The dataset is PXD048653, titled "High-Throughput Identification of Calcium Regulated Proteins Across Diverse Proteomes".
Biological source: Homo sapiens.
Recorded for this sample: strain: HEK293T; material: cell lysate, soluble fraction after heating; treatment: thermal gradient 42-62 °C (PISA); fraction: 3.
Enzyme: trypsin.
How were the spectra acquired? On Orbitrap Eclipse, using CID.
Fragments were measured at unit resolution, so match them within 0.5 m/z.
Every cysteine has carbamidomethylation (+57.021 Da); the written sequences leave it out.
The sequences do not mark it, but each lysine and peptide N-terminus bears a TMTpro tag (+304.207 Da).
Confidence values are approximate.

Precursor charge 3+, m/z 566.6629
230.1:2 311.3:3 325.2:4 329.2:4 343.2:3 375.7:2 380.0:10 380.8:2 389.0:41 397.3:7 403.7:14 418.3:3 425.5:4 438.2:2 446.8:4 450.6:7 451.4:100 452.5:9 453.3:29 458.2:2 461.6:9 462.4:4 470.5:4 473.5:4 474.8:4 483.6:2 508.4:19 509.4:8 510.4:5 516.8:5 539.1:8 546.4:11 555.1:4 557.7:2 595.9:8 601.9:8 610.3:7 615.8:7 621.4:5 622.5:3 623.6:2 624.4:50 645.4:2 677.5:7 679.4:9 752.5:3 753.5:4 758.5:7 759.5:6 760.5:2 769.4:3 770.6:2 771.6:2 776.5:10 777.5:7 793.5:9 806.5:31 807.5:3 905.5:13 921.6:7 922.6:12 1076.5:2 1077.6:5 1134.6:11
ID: LQMEVNDIK
How sure: probable, 90%
Other possibilities: SQTRDLQGGK [outside chance, 5%]
More than one sequence is compatible with the scan.
PTMs: only the fixed ones
Chemical formula: C62[13C]14H130N14[15N]4O22S
Calculated mass: 1696.9679 Da
Precursor error: -0.6 ppm
Share of listed intensity explained: 54%
Annotation (best match): y1 at 451.4, b8++ at 624.4, b4 at 806.5, b5++ at 453.3, b4++ at 403.7, b5 at 905.5, b2 at 546.4, b7 at 1134.6, y4-NH3 at 776.5, y1 isotope at 452.5, y3 at 679.4, y4 at 793.5, b3 at 677.5, y4++ at 397.3, y5++ at 446.8, b1 at 418.3, b4 isotope at 807.5